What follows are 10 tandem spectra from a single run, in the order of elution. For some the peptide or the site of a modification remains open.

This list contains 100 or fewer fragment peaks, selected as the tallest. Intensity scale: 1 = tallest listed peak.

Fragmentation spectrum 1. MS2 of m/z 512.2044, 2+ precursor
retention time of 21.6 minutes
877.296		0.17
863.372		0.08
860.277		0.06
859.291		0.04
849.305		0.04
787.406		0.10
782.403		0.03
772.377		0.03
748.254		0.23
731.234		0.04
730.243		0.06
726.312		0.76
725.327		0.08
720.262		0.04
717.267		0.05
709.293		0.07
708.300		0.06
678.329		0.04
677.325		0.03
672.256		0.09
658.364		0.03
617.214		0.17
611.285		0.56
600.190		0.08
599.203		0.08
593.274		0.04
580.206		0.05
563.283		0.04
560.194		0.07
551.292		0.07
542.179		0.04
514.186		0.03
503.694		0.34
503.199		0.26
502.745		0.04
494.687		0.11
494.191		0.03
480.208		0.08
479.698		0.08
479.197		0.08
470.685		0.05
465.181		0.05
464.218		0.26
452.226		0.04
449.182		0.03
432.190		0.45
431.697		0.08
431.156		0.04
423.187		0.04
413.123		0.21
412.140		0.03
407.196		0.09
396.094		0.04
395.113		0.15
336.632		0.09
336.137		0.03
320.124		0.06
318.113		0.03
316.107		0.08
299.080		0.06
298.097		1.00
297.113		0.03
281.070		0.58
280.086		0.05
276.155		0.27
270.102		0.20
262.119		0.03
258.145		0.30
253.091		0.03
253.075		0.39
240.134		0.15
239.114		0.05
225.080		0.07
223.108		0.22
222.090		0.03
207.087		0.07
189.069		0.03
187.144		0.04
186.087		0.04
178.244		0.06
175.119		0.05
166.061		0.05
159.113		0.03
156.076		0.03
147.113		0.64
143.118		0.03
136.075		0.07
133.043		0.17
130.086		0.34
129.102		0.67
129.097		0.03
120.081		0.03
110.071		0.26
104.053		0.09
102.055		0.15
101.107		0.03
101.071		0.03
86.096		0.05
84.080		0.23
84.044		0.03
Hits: not identified
Precursor neutral mass: 1022.394 Da

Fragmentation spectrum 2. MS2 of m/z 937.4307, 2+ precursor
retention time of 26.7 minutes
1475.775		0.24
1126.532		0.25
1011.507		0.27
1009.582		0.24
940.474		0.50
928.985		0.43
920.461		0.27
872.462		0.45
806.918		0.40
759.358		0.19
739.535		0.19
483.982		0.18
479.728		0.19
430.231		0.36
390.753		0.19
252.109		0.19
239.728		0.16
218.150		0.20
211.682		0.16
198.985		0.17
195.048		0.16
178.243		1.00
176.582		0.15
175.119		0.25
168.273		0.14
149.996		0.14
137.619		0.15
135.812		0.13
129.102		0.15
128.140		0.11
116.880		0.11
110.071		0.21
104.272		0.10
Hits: not identified
Precursor neutral mass: 1872.847 Da

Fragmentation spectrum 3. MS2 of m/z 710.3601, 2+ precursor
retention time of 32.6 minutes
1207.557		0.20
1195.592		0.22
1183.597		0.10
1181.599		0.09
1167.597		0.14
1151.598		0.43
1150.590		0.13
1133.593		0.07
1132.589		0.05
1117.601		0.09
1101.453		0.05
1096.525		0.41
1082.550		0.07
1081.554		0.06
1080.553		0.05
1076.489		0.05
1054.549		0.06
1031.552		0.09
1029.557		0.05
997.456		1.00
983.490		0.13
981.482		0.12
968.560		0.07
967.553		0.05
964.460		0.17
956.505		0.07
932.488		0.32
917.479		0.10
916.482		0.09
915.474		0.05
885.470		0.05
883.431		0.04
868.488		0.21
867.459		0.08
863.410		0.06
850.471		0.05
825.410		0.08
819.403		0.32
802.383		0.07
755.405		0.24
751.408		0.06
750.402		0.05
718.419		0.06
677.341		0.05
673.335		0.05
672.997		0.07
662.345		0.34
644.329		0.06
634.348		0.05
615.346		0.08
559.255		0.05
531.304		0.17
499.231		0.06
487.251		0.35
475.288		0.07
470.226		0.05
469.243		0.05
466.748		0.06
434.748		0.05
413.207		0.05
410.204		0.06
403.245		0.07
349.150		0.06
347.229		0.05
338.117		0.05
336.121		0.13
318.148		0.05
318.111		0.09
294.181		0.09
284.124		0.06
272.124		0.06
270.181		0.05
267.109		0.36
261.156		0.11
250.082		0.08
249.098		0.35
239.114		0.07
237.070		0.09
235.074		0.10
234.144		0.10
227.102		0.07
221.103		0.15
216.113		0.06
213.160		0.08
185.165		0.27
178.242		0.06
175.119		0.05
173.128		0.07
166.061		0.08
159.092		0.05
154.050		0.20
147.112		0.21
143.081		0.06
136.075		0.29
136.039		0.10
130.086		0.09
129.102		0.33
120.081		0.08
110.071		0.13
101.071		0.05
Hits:
1. LVGWTNTDTGEVK | 0.75
Precursor neutral mass: 1418.706 Da
Ions assigned: 129.10 -> y1-18 | 185.17 -> a2 | 147.11 -> y1 | 1207.56 -> y11 | 964.46 -> y9 | 130.09 -> y1-17 | 213.16 -> b2 | 863.41 -> y8 | 159.09 -> immonium W | 270.18 -> b3

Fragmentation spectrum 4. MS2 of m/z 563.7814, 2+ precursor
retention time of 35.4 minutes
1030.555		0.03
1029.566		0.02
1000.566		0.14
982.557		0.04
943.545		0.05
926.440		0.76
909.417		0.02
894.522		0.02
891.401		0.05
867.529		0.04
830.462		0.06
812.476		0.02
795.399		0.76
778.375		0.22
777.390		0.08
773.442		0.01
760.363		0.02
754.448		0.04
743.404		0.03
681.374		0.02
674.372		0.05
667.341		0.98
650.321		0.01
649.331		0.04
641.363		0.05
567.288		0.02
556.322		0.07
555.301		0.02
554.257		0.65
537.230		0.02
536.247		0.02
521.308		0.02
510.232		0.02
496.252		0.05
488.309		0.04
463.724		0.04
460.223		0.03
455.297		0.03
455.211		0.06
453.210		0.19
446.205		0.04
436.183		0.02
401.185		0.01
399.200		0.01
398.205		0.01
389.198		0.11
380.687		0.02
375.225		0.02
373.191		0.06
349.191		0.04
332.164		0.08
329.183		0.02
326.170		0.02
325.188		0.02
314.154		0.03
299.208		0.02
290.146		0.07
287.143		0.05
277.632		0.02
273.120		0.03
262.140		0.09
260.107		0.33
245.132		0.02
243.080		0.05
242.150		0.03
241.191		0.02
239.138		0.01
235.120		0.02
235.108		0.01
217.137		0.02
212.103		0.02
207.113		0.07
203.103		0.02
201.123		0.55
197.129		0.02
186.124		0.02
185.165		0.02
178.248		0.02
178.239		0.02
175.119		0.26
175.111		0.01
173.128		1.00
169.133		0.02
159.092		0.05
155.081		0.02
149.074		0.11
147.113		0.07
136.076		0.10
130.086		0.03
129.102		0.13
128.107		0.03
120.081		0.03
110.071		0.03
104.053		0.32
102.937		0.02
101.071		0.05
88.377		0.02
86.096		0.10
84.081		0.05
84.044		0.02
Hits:
1. SLMQLTYDR | 0.99
Modified residues: none
Precursor neutral mass: 1125.548 Da
Ions assigned: 173.13 -> a2 | 667.34 -> y5 | 926.44 -> y7 | 795.40 -> y6 | 554.26 -> y4 | 201.12 -> b2 | 260.11 -> internal MQ | 104.05 -> immonium M | 175.12 -> y1 | 778.38 -> y6-17 | 453.21 -> y3 | 389.20 -> y6-18^2 | 136.08 -> immonium Y | 86.10 -> immonium L/I | 777.39 -> y6-18 | 332.16 -> b3 | 290.15 -> y2 | 455.21 -> y7-17^2 | 373.19 -> internal LMQ | 101.07 -> immonium Q | 463.72 -> y7^2 | 649.33 -> y5-18 | 460.22 -> b4 | 273.12 -> y2-17 | 314.15 -> b3-18 | 242.15 -> internal QL | 217.14 -> internal LM-28 | 909.42 -> y7-17 | 277.63 -> y4^2 | 436.18 -> y3-17 | 245.13 -> internal LM | 555.30 -> b5-18 | 84.04 -> immonium Q-17 | 537.23 -> y4-17 | 536.25 -> y4-18 | 650.32 -> y5-17 | 398.21 -> y6^2

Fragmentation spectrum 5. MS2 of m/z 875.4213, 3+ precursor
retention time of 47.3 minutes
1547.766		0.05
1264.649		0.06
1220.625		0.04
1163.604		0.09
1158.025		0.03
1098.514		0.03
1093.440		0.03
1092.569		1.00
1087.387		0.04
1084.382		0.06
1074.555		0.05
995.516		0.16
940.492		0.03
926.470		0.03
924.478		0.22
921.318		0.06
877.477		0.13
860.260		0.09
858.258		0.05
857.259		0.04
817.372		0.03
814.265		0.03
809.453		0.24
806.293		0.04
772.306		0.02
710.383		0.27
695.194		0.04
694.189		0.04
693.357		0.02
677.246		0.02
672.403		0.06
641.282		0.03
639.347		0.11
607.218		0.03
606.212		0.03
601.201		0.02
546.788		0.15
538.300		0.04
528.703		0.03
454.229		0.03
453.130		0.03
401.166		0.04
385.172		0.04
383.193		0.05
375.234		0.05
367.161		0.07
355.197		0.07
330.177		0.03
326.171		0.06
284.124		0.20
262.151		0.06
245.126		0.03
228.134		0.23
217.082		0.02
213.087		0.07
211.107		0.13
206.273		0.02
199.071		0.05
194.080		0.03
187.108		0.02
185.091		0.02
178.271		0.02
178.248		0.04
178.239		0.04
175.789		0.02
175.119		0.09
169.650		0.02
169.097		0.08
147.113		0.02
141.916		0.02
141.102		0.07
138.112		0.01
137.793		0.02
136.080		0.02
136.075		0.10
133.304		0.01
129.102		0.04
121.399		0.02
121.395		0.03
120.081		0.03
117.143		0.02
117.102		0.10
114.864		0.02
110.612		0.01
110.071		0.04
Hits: no peptide assigned
Precursor neutral mass: 2623.242 Da

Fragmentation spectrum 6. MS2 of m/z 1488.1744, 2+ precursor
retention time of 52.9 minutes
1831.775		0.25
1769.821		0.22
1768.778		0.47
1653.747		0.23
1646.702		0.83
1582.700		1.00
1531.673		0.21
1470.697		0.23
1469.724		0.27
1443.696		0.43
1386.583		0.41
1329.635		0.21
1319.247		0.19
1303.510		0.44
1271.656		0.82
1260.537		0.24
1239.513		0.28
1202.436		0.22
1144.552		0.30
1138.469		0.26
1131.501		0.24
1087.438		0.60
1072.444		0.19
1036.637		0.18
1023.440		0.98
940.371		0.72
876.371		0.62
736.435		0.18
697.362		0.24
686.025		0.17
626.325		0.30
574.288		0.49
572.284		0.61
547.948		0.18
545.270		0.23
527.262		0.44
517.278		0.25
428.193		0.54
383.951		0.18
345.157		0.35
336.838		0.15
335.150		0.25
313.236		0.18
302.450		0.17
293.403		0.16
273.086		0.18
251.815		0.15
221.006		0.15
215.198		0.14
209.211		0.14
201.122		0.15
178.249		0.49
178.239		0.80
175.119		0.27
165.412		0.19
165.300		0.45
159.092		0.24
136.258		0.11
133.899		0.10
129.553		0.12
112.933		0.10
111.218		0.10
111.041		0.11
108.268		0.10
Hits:
1. TGWTVVASENVNAPVFTDFPMTM[Oxidation]EC[Carbamidomethyl]R | 0.45
2. TGWTVVASENVNAPVFTDFPM[Oxidation]TMEC[Carbamidomethyl]R | 0.40
Precursor neutral mass: 2974.334 Da
Ions assigned, assuming the first: 1582.70 -> y13-64 | 1023.44 -> y8-64 | 1646.70 -> y13 | 940.37 -> y7 | 876.37 -> y7-64 | 1087.44 -> y8 | 428.19 -> b4-18 | 1303.51 -> y10 | 527.26 -> b5-18 | 1386.58 -> y11-64 | 345.16 -> b3 | 626.33 -> b6-18 | 1144.55 -> b11 | 1239.51 -> y10-64 | 175.12 -> y1 | 1138.47 -> y9-64 | 335.15 -> y2 | 517.28 -> a5 | 1831.78 -> y15 | 159.09 -> immonium W | 697.36 -> b7-18 | 545.27 -> b5 | 1653.75 -> y14-64 | 1329.64 -> b13

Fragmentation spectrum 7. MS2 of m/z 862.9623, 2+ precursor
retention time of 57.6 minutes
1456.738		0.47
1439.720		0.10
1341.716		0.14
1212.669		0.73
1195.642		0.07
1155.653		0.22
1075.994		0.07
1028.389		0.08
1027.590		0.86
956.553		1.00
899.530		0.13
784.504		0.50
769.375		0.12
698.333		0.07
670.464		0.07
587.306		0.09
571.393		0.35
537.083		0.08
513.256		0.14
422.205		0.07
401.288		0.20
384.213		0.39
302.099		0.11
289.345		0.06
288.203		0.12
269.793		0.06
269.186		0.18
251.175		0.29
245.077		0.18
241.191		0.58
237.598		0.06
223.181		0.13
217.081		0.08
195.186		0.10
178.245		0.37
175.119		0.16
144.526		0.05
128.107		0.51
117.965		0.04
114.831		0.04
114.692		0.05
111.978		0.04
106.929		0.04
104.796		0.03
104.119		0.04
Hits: not identified
Precursor neutral mass: 1723.910 Da

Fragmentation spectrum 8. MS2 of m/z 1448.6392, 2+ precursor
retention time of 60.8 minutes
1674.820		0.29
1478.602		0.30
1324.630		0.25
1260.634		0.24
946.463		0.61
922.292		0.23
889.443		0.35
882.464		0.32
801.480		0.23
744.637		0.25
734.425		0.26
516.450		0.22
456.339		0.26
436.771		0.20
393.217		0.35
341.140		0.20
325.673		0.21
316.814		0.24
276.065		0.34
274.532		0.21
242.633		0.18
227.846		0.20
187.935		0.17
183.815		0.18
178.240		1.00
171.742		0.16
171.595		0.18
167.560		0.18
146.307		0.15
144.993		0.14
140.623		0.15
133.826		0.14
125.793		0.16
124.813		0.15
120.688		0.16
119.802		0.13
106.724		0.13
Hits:
1. YFDC[Carbamidomethyl]DMNLVDWLSQYGPGNEVVM[Oxidation]K | 0.60
Precursor neutral mass: 2895.264 Da
Ions assigned: 946.46 -> y9 | 889.44 -> y8 | 393.22 -> y3 | 882.46 -> y9-64 | 1674.82 -> y15-64 | 1324.63 -> y12

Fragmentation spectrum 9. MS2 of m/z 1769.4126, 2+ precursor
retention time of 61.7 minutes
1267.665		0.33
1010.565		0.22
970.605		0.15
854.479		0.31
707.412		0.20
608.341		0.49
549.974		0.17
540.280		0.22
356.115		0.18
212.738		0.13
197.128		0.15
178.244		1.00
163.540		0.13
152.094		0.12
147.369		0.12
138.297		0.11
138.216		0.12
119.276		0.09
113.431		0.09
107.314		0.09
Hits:
1. LPVVNFAAGGVATPADAALM[Oxidation]M[Oxidation]QLGAEGVFVGSGIFK | 0.60
Precursor neutral mass: 3536.811 Da
Ions assigned: 608.34 -> y6 | 1267.67 -> y13 | 854.48 -> y8 | 1010.57 -> y10 | 707.41 -> y7

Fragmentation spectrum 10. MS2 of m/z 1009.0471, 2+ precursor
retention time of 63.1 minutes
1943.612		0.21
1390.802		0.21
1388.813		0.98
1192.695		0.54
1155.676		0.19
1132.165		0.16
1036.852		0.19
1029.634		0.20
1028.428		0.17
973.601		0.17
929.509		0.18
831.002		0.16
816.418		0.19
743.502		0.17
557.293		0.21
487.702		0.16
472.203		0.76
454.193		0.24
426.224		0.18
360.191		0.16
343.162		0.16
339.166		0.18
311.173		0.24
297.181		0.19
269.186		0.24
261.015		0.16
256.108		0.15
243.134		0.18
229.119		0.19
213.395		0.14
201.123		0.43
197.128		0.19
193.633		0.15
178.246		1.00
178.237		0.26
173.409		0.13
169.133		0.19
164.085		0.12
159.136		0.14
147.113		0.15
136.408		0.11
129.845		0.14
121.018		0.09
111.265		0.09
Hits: unassigned
Precursor neutral mass: 2016.080 Da

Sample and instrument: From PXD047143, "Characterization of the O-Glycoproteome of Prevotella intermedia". The sample was prepared from Prevotella intermedia ATCC 25611 = DSM 20706. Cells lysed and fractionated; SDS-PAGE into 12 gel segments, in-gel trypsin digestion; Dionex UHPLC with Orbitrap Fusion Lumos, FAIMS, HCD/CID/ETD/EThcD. Experimental condition: strain: ATCC 25611. Proteolysis: trypsin. The instrument was Orbitrap Fusion Lumos, and the fragmentation method was HCD.